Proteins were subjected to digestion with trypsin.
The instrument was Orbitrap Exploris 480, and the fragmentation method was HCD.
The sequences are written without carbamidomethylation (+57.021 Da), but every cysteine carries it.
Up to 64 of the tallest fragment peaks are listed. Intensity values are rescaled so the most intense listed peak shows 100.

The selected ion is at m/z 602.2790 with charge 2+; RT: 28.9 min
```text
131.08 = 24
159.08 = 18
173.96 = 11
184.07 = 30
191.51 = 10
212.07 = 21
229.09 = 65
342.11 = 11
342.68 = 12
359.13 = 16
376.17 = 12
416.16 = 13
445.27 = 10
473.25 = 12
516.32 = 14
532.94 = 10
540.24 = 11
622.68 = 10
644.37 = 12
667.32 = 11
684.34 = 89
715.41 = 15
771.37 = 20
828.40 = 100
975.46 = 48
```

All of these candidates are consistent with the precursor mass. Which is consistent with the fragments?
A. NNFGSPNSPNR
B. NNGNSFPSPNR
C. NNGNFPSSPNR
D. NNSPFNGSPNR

A, namely NNFGSPNSPNR. For the b and y ions, the match counts are 8 for A, 3 for B, 3 for C and 3 for D.

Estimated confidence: firm, 99%
Matched peaks:
212.07	b2-NH3
229.09	b2
342.68	y6++
359.13	b3-NH3
376.17	b3
416.16	b4-NH3
473.25	y4
667.32	y6-NH3
684.34	y6
771.37	y7
828.40	y8
975.46	y9